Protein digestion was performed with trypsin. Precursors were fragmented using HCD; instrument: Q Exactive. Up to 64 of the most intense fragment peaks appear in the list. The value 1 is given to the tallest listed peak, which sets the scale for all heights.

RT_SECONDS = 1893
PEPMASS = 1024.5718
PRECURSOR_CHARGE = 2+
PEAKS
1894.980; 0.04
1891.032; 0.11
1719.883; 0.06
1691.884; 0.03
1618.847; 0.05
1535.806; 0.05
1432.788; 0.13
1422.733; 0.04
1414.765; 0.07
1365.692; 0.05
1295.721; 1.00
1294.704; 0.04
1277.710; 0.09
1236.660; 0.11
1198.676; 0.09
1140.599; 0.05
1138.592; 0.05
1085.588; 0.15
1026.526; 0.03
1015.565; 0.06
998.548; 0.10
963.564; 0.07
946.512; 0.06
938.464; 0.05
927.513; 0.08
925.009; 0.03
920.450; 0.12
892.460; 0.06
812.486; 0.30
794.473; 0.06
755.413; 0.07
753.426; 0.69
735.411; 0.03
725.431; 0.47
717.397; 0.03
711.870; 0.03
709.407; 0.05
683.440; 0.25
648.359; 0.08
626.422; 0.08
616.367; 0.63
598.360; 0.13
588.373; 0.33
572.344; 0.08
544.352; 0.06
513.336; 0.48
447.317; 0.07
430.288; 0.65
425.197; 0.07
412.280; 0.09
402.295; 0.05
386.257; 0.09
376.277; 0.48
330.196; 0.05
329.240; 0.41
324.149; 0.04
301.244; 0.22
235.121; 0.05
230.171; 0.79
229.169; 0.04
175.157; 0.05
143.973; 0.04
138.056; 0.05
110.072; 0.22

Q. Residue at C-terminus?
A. Lysine (K)

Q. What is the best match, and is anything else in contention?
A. (+229.16)-VTWHPLSADEGLHK(+229.16) [secure]

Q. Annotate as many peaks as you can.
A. 376.277 y1 +K(+229.16) | 513.336 y2 +H | 626.422 y3 +L | 683.440 y4 +G | 812.486 y5 +E | 927.513 y6 +D | 998.548 y7 +A | 1085.588 y8 +S | 1198.676 y9 +L | 1295.721 y10 +P | 648.359 y10++ | 1432.788 y11 +H | 1618.847 y12 +W | 329.240 b1 +(+229.16)-V | 430.288 b2 +T | 616.367 b3 +W | 753.426 b4 +H | 963.564 b6 +PL | 1236.660 b9 +SAD | 1365.692 b10 +E | 1422.733 b11 +G | 711.870 b11++ | 1535.806 b12 +L | 794.473 y5-H2O | 1277.710 y10-H2O | 1414.765 y11-H2O | 412.280 b2-H2O | 598.360 b3-H2O | 735.411 b4-H2O | 301.244 a1 | 402.295 a2 | 588.373 a3 | 725.431 a4 | 1015.565 p-H2O++ | 235.121 int. HP | 324.149 int. WH | 425.197 int. TWH | 110.072 immonium H | 230.171 tag ion

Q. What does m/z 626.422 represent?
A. Peak m/z 626.422 -> y3: the last 3 residues (LHK), charge 1+.

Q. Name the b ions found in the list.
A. b1, b2, b3, b4, b6, b9, b10, b11 and b12.